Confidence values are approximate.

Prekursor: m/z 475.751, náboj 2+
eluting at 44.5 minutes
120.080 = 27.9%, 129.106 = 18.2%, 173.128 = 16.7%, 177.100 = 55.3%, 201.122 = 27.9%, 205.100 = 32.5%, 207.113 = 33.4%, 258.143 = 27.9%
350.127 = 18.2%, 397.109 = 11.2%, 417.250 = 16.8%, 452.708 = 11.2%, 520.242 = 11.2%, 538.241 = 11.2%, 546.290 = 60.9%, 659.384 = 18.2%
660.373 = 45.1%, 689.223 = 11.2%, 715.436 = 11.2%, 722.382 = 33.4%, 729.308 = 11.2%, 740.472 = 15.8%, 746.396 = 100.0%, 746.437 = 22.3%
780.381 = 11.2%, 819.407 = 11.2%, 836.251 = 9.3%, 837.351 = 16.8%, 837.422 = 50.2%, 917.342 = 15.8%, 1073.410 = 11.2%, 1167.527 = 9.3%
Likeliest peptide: GFSLEELR
Conf.: moderate
Neutral mass: 949.487 Da
Peaks accounted for: y3 = 417.25 | y4 = 546.29 | y5 = 659.38 | y6 = 746.40 | b2 = 205.10 | a2 = 177.10 | immonium F = 120.08

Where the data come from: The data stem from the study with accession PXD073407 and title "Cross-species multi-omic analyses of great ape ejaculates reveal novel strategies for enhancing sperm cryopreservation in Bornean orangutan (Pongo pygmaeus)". Species listed for the study: Pan troglodytes and Pongo pygmaeus. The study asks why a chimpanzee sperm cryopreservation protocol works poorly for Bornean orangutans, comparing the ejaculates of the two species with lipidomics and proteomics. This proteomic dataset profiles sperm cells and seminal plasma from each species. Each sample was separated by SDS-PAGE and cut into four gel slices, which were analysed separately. Recorded for this sample: material: sperm cells. Proteolytic enzyme: trypsin. MS/MS acquired on Orbitrap Fusion.